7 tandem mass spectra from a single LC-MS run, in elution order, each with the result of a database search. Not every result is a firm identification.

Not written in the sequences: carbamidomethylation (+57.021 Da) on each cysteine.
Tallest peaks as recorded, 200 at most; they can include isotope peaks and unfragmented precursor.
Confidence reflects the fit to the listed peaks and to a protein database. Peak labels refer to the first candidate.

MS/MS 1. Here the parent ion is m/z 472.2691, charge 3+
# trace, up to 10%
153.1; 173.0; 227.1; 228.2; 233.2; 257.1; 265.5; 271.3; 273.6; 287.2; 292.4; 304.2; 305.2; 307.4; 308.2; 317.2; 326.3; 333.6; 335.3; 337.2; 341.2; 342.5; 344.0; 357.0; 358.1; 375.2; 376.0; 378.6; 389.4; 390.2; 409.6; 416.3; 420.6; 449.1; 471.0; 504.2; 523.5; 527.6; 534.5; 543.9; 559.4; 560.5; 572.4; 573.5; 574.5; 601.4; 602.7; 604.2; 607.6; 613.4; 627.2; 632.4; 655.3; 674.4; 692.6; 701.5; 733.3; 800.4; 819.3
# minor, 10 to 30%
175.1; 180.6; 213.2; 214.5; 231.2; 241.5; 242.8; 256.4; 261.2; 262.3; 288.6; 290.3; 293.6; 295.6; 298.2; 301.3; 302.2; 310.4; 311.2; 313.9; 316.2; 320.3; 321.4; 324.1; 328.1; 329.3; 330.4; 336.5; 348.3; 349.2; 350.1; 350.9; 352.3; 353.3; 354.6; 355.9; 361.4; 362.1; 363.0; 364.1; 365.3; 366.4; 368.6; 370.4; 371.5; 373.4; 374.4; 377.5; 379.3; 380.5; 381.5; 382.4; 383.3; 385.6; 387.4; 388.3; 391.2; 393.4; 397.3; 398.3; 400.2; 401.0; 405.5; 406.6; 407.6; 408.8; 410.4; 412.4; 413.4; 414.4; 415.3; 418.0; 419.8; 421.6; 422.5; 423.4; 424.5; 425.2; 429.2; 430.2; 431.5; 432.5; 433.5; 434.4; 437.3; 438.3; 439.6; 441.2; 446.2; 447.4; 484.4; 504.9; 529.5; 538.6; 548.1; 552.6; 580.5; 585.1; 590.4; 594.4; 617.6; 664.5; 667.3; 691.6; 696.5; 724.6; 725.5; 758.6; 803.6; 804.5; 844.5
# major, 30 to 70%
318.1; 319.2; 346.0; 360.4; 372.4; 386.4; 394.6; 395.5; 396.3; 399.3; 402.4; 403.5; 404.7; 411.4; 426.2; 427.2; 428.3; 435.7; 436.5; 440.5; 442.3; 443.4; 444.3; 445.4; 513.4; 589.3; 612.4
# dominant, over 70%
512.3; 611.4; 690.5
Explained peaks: [(175.1, "y1"), (346.0, "y6++"), (360.4, "y3"), (399.3, "b3"), (400.2, "b3 iso1"), (402.4, "y7++"), (512.3, "b4"), (513.4, "b4 iso1"), (589.3, "y5"), (590.4, "y5 iso1"), (611.4, "b5"), (612.4, "b5 iso1"), (690.5, "y6"), (691.6, "y6 iso1"), (724.6, "b6"), (725.5, "b6 iso1"), (803.6, "y7"), (804.5, "y7 iso1")]
Best candidate: RNQIVITNDKGR with an M+1 precursor, probability 55%; or RNQIVLTNDKGR with an M+1 precursor, probability 35%

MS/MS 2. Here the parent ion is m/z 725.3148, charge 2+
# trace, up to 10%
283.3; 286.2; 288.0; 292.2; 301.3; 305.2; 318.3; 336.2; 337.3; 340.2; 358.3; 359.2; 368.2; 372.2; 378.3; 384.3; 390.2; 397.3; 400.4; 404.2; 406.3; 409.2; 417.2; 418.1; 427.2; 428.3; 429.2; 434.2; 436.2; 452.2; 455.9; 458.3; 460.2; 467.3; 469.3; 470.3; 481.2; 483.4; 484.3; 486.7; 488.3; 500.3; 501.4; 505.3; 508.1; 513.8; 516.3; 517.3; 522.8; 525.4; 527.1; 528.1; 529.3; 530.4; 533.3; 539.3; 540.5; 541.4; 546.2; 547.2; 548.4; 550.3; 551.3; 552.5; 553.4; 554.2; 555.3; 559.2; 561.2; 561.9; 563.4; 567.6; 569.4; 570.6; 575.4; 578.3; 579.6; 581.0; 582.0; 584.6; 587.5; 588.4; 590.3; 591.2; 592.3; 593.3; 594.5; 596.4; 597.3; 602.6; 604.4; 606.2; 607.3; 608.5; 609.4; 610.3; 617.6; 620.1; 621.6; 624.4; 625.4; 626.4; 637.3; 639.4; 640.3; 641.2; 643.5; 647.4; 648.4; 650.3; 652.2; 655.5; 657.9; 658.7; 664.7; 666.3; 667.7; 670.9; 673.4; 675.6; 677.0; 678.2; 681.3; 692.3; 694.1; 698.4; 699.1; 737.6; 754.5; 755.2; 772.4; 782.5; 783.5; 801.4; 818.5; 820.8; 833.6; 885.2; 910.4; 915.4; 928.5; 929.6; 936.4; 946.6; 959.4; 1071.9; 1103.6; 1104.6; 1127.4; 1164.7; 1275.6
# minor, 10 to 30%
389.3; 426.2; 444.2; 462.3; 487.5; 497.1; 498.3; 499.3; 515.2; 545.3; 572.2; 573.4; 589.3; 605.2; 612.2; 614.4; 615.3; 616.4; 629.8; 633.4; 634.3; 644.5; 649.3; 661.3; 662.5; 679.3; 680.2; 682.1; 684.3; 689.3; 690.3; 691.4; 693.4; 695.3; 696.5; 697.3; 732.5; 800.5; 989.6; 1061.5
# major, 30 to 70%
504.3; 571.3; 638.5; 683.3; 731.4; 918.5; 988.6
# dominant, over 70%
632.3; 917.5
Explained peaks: [(318.3, "y3"), (389.3, "y4"), (434.2, "a5"), (444.2, "b5-H2O"), (462.3, "b5"), (504.3, "y5"), (515.2, "b6-H2O"), (516.3, "b6-H2O iso1"), (533.3, "b6"), (581.0, "y11++"), (614.4, "y6-H2O"), (615.3, "y6-NH3"), (616.4, "y6-NH3 iso1"), (632.3, "y6"), (633.4, "y6 iso1"), (638.5, "y12++"), (682.1, "y13++"), (731.4, "y7"), (732.5, "y7 iso1"), (818.5, "b8"), (917.5, "y8"), (918.5, "y8 iso1"), (988.6, "y9"), (989.6, "y9 iso1"), (1061.5, "b10"), (1103.6, "y10"), (1104.6, "y10 iso1")]
Best candidate: SSN[Deamidated]GDAWVQDANGK, probability 95%

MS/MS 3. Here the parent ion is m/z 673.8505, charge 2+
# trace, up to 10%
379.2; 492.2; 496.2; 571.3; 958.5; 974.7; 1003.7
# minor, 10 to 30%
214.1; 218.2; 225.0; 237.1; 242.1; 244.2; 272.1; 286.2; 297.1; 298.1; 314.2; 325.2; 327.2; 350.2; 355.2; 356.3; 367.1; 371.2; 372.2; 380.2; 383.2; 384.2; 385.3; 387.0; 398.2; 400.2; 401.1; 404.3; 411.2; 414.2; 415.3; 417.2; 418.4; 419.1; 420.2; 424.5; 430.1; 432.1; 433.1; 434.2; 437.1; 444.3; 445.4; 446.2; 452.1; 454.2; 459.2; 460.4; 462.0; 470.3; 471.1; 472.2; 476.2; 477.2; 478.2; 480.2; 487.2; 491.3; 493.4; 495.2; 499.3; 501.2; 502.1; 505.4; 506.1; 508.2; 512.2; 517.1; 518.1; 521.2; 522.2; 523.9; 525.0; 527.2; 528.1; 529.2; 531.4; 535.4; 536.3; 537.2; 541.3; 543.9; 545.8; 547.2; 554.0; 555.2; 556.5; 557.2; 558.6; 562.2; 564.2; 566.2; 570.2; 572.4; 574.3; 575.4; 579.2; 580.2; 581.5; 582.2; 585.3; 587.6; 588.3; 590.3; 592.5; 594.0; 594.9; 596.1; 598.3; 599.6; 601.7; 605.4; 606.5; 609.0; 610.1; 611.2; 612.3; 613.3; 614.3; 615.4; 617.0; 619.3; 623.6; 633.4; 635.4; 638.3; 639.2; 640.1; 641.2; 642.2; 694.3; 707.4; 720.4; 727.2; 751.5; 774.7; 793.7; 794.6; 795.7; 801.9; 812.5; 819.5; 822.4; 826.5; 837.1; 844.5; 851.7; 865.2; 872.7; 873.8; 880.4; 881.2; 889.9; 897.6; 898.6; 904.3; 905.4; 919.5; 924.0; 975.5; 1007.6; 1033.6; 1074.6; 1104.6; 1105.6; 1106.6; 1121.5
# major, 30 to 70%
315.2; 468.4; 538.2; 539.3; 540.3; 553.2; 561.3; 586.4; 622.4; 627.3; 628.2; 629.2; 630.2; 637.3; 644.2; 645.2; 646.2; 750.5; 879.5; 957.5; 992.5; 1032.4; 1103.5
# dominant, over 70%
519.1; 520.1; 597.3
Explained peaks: [(214.1, "a2"), (242.1, "b2"), (244.2, "y2"), (315.2, "y3"), (327.2, "a3"), (355.2, "b3"), (372.2, "y4"), (468.4, "b4"), (535.4, "y5"), (553.2, "y10++"), (597.3, "b5"), (598.3, "b5 iso1"), (622.4, "y6"), (623.6, "y6 iso1"), (750.5, "y7"), (751.5, "y7 iso1"), (879.5, "y8"), (880.4, "y8 iso1"), (957.5, "b8-H2O"), (975.5, "b8"), (992.5, "y9"), (1032.4, "b9"), (1033.6, "b9 iso1"), (1103.5, "b10"), (1104.6, "b10 iso1"), (1105.6, "y10"), (1106.6, "y10 iso1")]
Best candidate: [Formyl]-NVIIEQSYGAPK, probability 90%

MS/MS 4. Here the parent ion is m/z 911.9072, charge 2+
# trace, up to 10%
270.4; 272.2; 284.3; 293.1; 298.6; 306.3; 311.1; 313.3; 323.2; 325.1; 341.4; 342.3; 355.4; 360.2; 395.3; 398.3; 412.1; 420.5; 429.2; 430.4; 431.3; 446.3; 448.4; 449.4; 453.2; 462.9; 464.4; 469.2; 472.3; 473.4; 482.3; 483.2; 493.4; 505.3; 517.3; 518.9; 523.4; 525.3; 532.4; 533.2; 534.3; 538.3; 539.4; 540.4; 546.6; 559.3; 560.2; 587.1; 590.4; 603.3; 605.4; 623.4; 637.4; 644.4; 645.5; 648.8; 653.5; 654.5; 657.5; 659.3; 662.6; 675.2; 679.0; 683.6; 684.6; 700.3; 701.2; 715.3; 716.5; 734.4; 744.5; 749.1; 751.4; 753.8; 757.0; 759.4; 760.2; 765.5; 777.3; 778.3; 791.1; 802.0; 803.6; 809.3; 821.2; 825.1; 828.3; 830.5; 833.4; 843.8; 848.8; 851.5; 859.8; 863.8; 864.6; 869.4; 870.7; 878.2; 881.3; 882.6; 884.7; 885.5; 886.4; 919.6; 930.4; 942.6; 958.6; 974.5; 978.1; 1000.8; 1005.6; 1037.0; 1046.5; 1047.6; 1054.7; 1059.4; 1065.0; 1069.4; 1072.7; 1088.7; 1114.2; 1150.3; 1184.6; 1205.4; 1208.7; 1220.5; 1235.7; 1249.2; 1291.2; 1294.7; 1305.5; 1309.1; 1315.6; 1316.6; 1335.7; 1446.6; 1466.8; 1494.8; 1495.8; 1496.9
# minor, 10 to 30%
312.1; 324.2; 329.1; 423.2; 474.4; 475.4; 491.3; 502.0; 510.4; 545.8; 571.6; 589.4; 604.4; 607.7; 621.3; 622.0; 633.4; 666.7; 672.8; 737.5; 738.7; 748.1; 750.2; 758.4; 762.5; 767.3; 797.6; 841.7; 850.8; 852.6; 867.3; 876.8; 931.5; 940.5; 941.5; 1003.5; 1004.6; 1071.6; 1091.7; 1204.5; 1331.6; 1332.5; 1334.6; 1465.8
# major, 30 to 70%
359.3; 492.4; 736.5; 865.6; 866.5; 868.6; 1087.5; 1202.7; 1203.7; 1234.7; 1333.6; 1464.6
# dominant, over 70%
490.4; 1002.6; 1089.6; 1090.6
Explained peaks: [(311.1, "b3-H2O"), (312.1, "b3-NH3"), (329.1, "b3"), (342.3, "y3-NH3"), (359.3, "y3"), (360.2, "y3 iso1"), (472.3, "y4-H2O"), (490.4, "y4"), (491.3, "y4 iso1"), (492.4, "b4"), (493.4, "b4 iso1"), (502.0, "y8++"), (589.4, "y5"), (590.4, "y5 iso1"), (603.3, "b5-H2O"), (604.4, "b5-NH3"), (605.4, "b5-NH3 iso1"), (621.3, "b5"), (734.4, "b6"), (736.5, "y6"), (737.5, "y6 iso1"), (748.1, "y12++"), (865.6, "y7"), (866.5, "y7 iso1"), (940.5, "b8-H2O"), (958.6, "b8"), (1002.6, "y8"), (1003.5, "y8 iso1"), (1071.6, "y9-H2O"), (1087.5, "b9"), (1089.6, "y9"), (1090.6, "y9 iso1"), (1184.6, "y10-H2O"), (1202.7, "y10"), (1234.7, "b10"), (1235.7, "b10 iso1"), (1316.6, "b11-NH3"), (1331.6, "y11"), (1332.5, "y11 iso1"), (1333.6, "b11"), (1334.6, "b11 iso1"), (1464.6, "b12"), (1465.8, "b12 iso1"), (1494.8, "y12")]
Best candidate: [Formyl]-NGEYELSHEFVMPSR, probability 75%

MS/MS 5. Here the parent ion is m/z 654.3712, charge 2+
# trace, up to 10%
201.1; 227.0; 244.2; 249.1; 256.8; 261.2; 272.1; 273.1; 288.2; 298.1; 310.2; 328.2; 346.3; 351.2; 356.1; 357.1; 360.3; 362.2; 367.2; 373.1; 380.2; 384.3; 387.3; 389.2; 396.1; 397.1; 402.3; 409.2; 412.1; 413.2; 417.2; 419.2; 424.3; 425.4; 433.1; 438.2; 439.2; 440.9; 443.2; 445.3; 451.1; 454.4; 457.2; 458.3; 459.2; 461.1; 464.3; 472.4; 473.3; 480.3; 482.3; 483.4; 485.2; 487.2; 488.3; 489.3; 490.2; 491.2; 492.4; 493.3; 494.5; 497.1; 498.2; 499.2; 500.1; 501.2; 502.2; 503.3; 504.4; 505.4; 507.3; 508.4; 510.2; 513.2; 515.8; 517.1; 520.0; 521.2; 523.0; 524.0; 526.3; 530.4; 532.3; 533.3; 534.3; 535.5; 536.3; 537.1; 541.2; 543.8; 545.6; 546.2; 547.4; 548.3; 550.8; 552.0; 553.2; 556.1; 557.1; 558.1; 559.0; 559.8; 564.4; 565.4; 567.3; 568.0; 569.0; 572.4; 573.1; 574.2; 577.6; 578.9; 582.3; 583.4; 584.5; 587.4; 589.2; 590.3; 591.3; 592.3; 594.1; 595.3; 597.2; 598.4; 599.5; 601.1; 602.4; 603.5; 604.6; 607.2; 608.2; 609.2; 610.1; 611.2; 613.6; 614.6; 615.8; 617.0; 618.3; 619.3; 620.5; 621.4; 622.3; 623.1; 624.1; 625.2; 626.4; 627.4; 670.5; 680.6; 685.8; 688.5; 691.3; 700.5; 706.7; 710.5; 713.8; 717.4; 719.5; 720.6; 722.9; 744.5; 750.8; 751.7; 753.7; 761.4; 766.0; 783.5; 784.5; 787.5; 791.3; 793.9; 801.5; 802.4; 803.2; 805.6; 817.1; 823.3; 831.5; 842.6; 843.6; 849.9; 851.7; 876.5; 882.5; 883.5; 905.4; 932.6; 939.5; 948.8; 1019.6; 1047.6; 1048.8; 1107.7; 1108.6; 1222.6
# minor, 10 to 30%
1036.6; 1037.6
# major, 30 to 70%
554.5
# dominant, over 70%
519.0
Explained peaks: [(201.1, "b2"), (261.2, "y2"), (272.1, "b3"), (507.3, "y4"), (508.4, "y4 iso1"), (519.0, "y9++"), (554.5, "y10++"), (589.2, "b6"), (620.5, "y5"), (621.4, "y5 iso1"), (688.5, "b7"), (719.5, "y6"), (720.6, "y6 iso1"), (801.5, "b8"), (802.4, "b8 iso1"), (882.5, "y7"), (939.5, "y8"), (1036.6, "y9"), (1037.6, "y9 iso1"), (1047.6, "b10"), (1048.8, "b10 iso1"), (1107.7, "y10"), (1108.6, "y10 iso1")]
Best candidate: SLAPGYVLFVNK, probability 99%

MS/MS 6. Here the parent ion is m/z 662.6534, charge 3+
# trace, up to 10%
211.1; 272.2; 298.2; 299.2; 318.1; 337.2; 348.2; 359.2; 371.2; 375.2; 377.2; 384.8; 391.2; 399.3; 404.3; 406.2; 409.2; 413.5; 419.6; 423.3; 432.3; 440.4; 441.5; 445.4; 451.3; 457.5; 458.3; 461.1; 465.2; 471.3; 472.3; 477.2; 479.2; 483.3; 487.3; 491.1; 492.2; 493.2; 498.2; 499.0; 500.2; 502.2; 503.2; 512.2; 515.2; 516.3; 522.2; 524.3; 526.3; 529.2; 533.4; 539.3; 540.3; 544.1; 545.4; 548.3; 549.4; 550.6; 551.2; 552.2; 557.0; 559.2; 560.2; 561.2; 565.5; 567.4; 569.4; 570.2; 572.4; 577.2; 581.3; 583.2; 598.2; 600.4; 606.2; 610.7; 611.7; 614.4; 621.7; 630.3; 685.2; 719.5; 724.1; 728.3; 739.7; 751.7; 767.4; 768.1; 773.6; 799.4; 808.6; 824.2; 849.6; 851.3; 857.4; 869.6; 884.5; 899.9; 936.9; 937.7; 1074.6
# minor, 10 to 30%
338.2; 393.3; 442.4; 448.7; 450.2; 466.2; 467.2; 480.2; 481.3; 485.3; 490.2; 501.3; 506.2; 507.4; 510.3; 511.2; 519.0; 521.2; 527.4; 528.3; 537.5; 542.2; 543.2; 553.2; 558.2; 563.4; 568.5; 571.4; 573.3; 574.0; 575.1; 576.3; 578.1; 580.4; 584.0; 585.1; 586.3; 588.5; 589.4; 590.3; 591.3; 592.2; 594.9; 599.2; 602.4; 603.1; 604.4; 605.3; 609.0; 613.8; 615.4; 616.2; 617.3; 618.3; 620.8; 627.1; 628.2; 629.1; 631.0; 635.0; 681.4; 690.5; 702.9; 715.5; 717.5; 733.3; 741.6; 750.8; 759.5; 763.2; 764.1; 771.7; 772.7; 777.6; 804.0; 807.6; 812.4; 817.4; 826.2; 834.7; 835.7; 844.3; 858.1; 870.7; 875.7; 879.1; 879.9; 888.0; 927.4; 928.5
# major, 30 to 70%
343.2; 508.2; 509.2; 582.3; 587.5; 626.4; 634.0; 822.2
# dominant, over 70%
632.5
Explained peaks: [(272.2, "y2"), (343.2, "y3"), (442.4, "y4"), (485.3, "b5"), (589.4, "y5"), (590.3, "y5 iso1"), (632.5, "b6"), (634.0, "y12++"), (690.5, "y6"), (719.5, "b7"), (777.6, "y7"), (822.2, "b16++"), (857.4, "b17++")]
Best candidate: AQVSVFSGDMEGSTFVAPR with an M+1 precursor, probability 99%

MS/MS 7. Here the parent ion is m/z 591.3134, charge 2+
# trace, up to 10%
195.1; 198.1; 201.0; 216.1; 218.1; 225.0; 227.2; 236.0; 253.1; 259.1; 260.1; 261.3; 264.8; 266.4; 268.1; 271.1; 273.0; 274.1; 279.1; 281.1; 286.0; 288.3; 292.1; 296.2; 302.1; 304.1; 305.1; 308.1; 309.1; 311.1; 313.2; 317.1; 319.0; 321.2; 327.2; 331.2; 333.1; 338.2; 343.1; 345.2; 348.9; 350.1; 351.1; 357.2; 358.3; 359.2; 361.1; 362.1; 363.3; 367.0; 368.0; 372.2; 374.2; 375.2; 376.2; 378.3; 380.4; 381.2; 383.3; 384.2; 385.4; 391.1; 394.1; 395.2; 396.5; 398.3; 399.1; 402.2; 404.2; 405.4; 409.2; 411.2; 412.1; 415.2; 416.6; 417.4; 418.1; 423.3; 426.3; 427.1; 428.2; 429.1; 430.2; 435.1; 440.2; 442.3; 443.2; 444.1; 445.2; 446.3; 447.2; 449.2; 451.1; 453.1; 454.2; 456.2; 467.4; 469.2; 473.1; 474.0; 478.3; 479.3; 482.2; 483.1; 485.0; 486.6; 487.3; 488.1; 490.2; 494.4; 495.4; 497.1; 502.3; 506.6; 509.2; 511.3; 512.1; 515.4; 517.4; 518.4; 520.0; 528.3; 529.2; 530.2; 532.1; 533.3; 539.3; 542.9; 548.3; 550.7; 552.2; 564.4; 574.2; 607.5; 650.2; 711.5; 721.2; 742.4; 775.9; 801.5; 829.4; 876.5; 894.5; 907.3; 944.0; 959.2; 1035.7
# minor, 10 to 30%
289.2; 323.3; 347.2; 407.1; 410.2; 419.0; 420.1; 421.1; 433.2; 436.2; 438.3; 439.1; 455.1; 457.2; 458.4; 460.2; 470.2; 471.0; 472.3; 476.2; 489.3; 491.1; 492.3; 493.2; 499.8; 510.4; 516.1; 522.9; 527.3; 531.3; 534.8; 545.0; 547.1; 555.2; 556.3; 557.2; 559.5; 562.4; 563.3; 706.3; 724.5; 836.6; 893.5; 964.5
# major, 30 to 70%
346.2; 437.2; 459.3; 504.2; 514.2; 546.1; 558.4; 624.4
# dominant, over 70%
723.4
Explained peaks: [(218.1, "y2"), (271.1, "b2-H2O"), (289.2, "b2"), (346.2, "b3"), (381.2, "y3"), (459.3, "b4"), (460.2, "b4 iso1"), (492.3, "y4-H2O"), (504.2, "y9++"), (510.4, "y4"), (511.3, "y4 iso1"), (558.4, "b5"), (559.5, "b5 iso1"), (624.4, "y5"), (706.3, "y6-NH3"), (723.4, "y6"), (724.5, "y6 iso1"), (801.5, "b7"), (836.6, "y7"), (893.5, "y8"), (894.5, "y8 iso1"), (964.5, "b8")]
Best candidate: [Formyl]-FIGLVNEYAK, probability 90%

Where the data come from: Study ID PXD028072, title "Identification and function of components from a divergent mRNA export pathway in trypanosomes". Biological source: Trypanosoma cruzi Dm28c. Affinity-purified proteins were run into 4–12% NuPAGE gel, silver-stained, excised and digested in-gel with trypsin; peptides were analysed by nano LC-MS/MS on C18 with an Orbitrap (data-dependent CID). Conditions of this sample: strain: Dm28c; genotype: wild type. Digest: trypsin. The peptides were measured on LTQ Orbitrap XL ETD. Fragment masses are of low resolution, good to about 0.5 m/z.